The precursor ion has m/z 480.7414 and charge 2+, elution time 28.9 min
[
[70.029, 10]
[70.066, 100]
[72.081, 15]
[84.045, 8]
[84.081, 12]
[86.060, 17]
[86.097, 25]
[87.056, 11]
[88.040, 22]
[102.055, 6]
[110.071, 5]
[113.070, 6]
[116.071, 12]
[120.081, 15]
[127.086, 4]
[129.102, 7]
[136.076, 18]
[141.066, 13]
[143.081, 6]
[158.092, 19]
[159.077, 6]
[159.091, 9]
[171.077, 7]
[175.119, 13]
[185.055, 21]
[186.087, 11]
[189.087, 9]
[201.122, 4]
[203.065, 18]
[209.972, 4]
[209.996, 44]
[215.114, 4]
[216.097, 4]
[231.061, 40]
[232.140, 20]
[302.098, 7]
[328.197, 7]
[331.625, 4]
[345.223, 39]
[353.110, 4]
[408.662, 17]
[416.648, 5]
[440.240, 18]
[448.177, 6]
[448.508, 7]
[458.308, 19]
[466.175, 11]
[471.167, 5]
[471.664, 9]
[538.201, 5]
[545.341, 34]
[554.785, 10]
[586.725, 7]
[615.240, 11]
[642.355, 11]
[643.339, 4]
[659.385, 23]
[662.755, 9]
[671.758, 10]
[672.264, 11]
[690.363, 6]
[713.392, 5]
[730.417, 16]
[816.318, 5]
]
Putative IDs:
#1 DDANSIIGR [almost certain]
Modifications: none | Theoretical neutral mass: 959.4672 Da | Share of listed intensity explained: 38% | Protein's organism: Dictyostelium discoideum | Order taken from the database: none
Ion assignments:
ion	m/z
L/I immonium	86.10
N immonium	87.06
a1	88.04
y1-NH3	158.09
y1	175.12
a2	203.07
y2-NH3	215.11
b2	231.06
y2	232.14
b3	302.10
y3-NH3	328.20
y3	345.22
y4	458.31
y5	545.34
y6-NH3	642.36
y6	659.39
y7-NH3	713.39
y7	730.42

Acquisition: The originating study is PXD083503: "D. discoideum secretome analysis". Sample organism: Dictyostelium discoideum. Sample details: material: culture supernatant (secretome); treatment: starvation; time: 6 h; medium: phosphate buffer-sorbitol with 100 µM CaCl2. Proteolysis: trypsin. The instrument used was Q Exactive.